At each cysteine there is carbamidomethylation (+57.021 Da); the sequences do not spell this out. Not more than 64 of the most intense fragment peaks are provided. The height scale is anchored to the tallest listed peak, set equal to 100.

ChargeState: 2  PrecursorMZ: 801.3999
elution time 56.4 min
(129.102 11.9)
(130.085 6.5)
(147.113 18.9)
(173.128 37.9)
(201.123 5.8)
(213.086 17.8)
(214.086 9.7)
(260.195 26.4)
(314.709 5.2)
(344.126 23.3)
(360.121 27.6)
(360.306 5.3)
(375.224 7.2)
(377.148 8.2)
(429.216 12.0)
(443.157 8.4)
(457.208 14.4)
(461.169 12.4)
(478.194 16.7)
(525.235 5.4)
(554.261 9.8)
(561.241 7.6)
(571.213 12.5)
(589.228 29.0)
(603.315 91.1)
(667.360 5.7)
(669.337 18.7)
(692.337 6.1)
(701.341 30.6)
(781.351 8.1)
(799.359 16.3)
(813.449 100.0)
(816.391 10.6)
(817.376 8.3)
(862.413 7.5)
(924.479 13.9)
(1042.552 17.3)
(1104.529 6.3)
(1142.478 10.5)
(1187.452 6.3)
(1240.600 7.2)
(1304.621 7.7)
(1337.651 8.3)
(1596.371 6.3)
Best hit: SLPDM(+15.99)TQPLPMDIK
Conf.: 99%
Bond coverage: 8 of 13 | Protein match: Nephrocystin 3-like N-terminal domain-containing protein (ASPBRDRAFT_162737, A0A1L9U5M6) | Location: 1416-1429 | Protein's organism: Aspergillus brasiliensis | Order not shown by the fragments: S1-L2, D4-M5, T6-Q7, P8-L9, P10-M11
Identified fragments:
ion	m/z
y1+	147.11
y2+	260.20
y3+	375.22
y5+	603.32
y7+	813.45
y9+	1042.55
y11+	1304.62
y12++	701.34
b2+	201.12
y1-H2O+	129.10
y1-NH3+	130.09
y8-NH3+	924.48
y12-CH4SO++	669.34
y12-H2O++	692.34
a2+	173.13
internal-PD	213.09
internal-PMD	344.13
internal-PDM(+15.99)	360.12
internal-M(+15.99)TQ	377.15
internal-LPMD	457.21
internal-PDM(+15.99)T	461.17
internal-PLPMD	554.26
internal-PDM(+15.99)TQ	589.23

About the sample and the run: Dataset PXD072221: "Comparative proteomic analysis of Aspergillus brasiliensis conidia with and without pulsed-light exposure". Organism: Aspergillus brasiliensis CBS 101740. Recorded for this sample: strain: CBS 101740; material: conidia; treatment: untreated control; dose: 0 J/cm2. Protease for the digest: trypsin. Analysis was carried out on Q Exactive HF.